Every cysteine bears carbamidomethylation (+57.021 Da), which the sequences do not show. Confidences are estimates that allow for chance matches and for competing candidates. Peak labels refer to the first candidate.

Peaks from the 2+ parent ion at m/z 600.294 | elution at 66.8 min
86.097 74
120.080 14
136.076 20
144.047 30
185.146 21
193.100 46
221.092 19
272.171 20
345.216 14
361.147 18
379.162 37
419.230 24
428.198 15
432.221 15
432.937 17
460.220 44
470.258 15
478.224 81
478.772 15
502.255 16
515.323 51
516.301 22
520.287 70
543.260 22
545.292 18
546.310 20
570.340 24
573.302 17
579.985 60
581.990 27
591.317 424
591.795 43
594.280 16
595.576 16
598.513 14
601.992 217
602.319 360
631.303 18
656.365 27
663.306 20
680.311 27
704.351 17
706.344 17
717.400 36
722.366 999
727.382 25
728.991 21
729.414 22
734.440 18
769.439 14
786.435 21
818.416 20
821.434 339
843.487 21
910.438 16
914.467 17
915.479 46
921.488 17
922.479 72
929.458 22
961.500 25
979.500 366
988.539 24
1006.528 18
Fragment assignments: 722.37 is y6, 591.32 is y5, 979.50 is y9, 821.43 is y7, 478.22 is b5, 922.48 is y8, 520.29 is y4, 193.10 is a2, 460.22 is b5-18, 379.16 is b4, 680.31 is b7, 961.50 is y9-18, 136.08 is Y immonium, 272.17 is y2, 221.09 is b2, 361.15 is b4-18, 704.35 is y6-18, 120.08 is F immonium
Rank 1: GYGTVMATFPR - very high, 99%
Modified residues: none
Molecular formula: C54H82N14O15S
Calculated monoisotopic mass: 1198.5805 Da
Neutral mass: 1198.573 Da
Residues the ladder does not order: G1-Y2, T8-F9, P10-R11

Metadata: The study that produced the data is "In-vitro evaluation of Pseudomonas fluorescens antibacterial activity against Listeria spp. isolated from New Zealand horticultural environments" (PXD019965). The sample under study is from Pseudomonas fluorescens. Sample conditions: material: cells; medium: BHI broth; time: 24 h growth; extract: whole-cell lysate, tryptic digest. enzyme=trypsin. Acquisition was done on TripleTOF 6600.